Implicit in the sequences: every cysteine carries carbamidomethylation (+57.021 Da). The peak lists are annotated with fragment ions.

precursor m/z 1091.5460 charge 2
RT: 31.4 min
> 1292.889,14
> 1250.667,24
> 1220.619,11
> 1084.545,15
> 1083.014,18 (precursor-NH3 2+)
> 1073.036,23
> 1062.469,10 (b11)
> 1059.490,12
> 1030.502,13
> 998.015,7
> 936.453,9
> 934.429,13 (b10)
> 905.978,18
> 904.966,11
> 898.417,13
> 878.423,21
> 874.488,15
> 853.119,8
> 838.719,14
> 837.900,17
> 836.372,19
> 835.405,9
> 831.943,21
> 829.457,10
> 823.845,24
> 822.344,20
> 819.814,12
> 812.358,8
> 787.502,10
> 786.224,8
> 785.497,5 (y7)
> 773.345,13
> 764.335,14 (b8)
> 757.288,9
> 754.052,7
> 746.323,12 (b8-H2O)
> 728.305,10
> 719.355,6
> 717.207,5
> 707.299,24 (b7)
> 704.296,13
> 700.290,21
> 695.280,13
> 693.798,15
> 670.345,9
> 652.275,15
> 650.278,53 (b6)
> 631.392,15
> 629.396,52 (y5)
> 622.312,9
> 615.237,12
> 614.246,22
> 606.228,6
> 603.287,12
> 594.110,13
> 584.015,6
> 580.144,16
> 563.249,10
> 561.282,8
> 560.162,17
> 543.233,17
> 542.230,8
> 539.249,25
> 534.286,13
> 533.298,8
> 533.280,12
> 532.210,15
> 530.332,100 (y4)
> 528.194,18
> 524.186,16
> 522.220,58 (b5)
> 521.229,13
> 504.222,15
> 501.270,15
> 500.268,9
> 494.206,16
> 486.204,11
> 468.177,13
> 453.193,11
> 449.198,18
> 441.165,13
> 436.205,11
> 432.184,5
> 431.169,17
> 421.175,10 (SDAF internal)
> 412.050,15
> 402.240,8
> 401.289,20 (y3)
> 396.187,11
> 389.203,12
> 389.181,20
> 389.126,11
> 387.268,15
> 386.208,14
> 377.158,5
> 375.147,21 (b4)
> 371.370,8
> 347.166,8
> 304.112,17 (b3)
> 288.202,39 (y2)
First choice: TSDAFQGGGIQM(ox)TSGVVELLR
Posterior probability: 99%
Modifications: oxidation on M12 | Monoisotopic mass: 2181.0736 Da | Precursor mass error: +1.8 ppm

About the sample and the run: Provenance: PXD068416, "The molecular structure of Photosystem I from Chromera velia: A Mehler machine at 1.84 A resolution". Origin (species): Chromera velia. Cryo-EM structural study of Photosystem I from the alga Chromera velia, which binds superoxide dismutases as subunits. Mass spectrometry of excised gel spots was used to identify proteins and examine N-glycosylation, including PNGase F deglycosylation of PsaS1. Gel spots excised, reduced (TCEP), alkylated (iodoacetamide), trypsin in-gel digestion; part of PsaS1 deglycosylated with PNGase F. EvoSep One, PepSep C18 15 cm, 44 min gradient, timsTOF SCP, DDA-PASEF. Sample details: extract: in-gel tryptic digest. enzyme=trypsin. Spectrometer: timsTOF SCP.